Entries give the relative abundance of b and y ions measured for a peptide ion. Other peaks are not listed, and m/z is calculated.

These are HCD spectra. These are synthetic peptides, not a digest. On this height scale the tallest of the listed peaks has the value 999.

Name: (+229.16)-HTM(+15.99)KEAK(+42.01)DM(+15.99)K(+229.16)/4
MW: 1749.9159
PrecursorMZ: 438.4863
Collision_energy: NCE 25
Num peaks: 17
262.159 90 y2++
270.153 20 y4+++
319.673 130 y3++
371.869 60 b7+++
372.207 60 b4++
376.276 999 y1
404.725 80 y4++
410.211 150 b8+++
436.729 100 b5++
440.244 60 y5++
459.223 130 b9+++
472.247 310 b6++
523.311 120 y2
557.300 200 b7++
614.813 370 b8++
615.312 200 b3
638.338 180 y3

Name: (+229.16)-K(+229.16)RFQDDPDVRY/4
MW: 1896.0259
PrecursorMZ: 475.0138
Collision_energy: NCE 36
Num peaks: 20
182.081 20 y1
248.515 30 b2+++
325.169 40 y5++
338.182 30 y2
340.224 30 b4+++
372.268 20 b2++
378.566 330 b5+++
416.908 999 b6+++
437.251 729 y3
445.802 140 b3++
449.259 50 b7+++
487.601 559 b8+++
509.832 30 b4++
520.624 10 b9+++
552.278 120 y4
567.345 80 b5++
624.859 220 b6++
649.330 330 y5
730.899 140 b8++
764.357 30 y6

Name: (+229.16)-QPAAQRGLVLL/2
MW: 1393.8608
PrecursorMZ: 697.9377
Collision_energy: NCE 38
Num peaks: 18
132.102 20 y1
245.186 90 y2
358.229 999 b1
441.261 100 b6++
455.282 30 b2
469.772 40 b7++
526.319 170 b3
575.848 260 b9++
597.356 80 b4
632.390 210 b10++
670.461 20 y6
725.414 70 b5
798.520 20 y7
869.557 40 y8
940.594 40 y9
1037.647 879 y10
1051.621 10 b8
1150.689 20 b9

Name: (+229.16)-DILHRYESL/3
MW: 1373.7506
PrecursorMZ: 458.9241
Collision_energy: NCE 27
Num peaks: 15
110.071 265 immonium H
132.102 645 y1
219.134 417 y2
345.197 367 b1
354.716 126 b4++
402.704 493 y6++
432.766 379 b5++
458.281 759 b2
514.298 101 b6++
515.788 114 y8++
571.365 316 b3
578.819 898 b7++
622.335 999 b8++
667.341 190 y5
804.400 240 y6

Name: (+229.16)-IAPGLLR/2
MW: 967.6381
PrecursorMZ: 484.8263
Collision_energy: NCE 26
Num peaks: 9
175.119 999 y1
288.203 60 y2
343.254 420 b1
414.291 430 b2
555.361 290 y5
568.366 190 b4
626.398 470 y6
681.450 689 b5
794.534 529 b6

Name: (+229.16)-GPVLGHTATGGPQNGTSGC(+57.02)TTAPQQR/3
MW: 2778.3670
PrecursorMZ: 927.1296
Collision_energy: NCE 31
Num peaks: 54
175.119 70 y1
287.192 40 b1
303.178 30 y2
395.742 170 b6++
431.236 40 y3
446.266 350 b7++
481.785 190 b8++
483.313 90 b3
528.289 999 y4
532.309 150 b9++
560.819 140 b10++
589.330 460 b11++
596.397 160 b4
599.326 300 y5
637.856 30 b12++
653.418 270 b5
700.374 210 y6
701.886 480 b13++
758.907 390 b14++
787.418 260 b15++
790.477 290 b6
801.421 210 y7
801.868 350 y15++
830.379 120 y16++
837.942 190 b16++
858.890 40 y17++
881.458 100 b17++
891.525 160 b7
909.968 50 b18++
961.452 150 y8
962.562 260 b8
989.984 120 b19++
995.456 50 y20++
1018.473 420 y9
1040.508 60 b20++
1063.610 210 b9
1063.985 40 y21++
1091.031 90 b21++
1105.505 629 y10
1120.631 270 b10
1126.550 230 b22++
1149.038 40 y23++
1177.653 430 b11
1206.553 270 y11
1247.099 40 y25++
1263.575 679 y12
1303.135 40 b25++
1377.618 490 y13
1402.764 60 b13
1505.676 70 y14
1602.729 200 y15
1659.750 100 y16
1716.772 230 y17
1817.819 110 y18

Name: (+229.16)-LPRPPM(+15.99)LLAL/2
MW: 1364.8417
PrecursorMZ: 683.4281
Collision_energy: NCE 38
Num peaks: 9
132.102 91 y1
203.139 272 y2
343.254 999 b1
469.278 91 b6++
525.820 182 b7++
582.362 272 b8++
596.408 91 b3
617.881 182 b9++
1023.602 182 y9